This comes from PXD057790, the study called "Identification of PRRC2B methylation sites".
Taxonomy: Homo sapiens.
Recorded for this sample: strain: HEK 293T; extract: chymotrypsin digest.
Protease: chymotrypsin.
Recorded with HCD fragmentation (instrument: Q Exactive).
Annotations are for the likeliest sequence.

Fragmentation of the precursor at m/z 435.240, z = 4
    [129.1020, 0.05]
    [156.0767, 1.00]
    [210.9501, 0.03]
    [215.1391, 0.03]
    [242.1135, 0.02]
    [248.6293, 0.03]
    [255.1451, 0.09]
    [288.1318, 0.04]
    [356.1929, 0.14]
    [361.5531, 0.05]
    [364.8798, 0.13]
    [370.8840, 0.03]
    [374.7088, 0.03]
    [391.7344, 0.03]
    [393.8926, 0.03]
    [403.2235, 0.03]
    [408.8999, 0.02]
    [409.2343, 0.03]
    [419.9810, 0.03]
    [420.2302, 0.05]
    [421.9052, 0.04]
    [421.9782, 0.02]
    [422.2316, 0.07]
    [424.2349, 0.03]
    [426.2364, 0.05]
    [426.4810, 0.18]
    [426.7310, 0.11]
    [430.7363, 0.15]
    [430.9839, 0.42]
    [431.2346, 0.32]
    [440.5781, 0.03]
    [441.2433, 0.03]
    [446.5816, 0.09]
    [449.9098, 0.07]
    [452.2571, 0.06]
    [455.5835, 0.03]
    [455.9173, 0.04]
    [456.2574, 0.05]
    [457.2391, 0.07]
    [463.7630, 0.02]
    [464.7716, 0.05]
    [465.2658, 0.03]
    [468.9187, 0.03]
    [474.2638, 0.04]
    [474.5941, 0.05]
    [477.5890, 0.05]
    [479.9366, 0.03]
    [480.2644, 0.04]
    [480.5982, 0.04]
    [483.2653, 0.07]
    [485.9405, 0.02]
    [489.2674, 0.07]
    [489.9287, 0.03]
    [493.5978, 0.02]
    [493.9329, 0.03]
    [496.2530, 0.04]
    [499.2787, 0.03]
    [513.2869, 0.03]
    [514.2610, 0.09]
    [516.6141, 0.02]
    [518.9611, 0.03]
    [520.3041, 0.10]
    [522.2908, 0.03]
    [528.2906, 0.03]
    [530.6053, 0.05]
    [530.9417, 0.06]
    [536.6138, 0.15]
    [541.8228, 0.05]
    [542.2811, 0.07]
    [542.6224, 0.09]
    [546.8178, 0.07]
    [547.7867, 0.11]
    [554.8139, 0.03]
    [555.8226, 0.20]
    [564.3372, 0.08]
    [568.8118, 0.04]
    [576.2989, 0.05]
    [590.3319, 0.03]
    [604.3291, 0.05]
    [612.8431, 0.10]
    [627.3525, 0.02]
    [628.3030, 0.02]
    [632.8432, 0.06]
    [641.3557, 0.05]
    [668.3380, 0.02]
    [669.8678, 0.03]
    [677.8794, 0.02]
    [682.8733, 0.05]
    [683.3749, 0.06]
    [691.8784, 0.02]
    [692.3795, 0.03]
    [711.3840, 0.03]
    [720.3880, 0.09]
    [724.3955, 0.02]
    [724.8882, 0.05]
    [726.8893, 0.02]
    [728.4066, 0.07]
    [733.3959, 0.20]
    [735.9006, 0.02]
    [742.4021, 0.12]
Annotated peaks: y(1) (156.08); a(2) (215.14); y(5)-H2O++ (248.63); y(2) (255.15); y(3) (356.19); b(9)+++ (370.88); y(13)++++ (374.71); b(6)++ (391.73); b(10)+++ (408.90); precursor-H2O++++ (430.74); precursor-NH3++++ (430.98); precursor-NH3++++ M+1 (431.23); b(7)++ (456.26); y(4) (457.24); y(5)-H2O (496.25); y(13)+++ (499.28); y(5) (514.26); b(8)++ (520.30); b(14)+++ (528.29); b(9)-H2O++ (546.82); y(10)-H2O++ (547.79); b(9)++ (555.82); b(10)-NH3++ (604.33); b(10)++ (612.84); y(6) (628.30); b(11)-NH3++ (632.84); b(11)++ (641.36); b(12)-H2O++ (682.87); b(12)-H2O++ M+1 (683.37); b(12)++ (691.88); b(12)++ M+1 (692.38); b(13)-H2O++ (733.40); b(13)++ (742.40)
Ranked matches:
- IERVQREKANGTTVH	99%
Modifications: none; Molecular formula: C72H124N26O24; Theoretical neutral mass: 1736.9282 Da; Matched intensity: 55%; Backbone bonds with an ion: 10 of 14; Precursor neutral mass: 1736.931 Da; Cleavage: one end was not made by the enzyme; Stretches of unproven order: I1-E2, R3-R6